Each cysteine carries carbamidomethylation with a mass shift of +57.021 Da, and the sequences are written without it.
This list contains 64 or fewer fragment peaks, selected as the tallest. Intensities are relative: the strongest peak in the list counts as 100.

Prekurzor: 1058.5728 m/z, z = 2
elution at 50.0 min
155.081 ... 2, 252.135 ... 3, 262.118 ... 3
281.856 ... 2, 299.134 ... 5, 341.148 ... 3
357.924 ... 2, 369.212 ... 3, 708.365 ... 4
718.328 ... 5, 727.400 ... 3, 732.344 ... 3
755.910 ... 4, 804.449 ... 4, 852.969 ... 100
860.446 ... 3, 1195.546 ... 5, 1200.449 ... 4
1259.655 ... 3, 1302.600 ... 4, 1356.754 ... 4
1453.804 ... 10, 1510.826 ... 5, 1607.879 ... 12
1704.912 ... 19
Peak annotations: {"708.365": "y_5", "1356.754": "y_11", "1453.804": "y_12 +P", "727.400": "y_12^2+", "1510.826": "y_13 +G", "755.910": "y_13^2+", "1607.879": "y_14 +P", "804.449": "y_14^2+", "1704.912": "y_15 +P", "852.969": "y_15^2+", "299.134": "b_3 +[+43.0058]-TGP", "155.081": "GP internal", "252.135": "PPG internal"}
Ranking:
1. [+43.0058]-TGPLPPGPPPEIVIYQELR: 0.90
From protein: Prostaglandin reductase 1 (PTGR1, Q14914)
Residues: 248-266
Organism: Homo sapiens
Measured neutral mass: 2115.131 Da

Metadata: Sample species: Homo sapiens. Experimental condition: run type: fraction series; strain: MHCC97H; material: cells; health: hepatocellular carcinoma; method: Q Exactive, data-dependent LC-MS/MS; fraction: fraction 8. Ion dissociation was performed by HCD.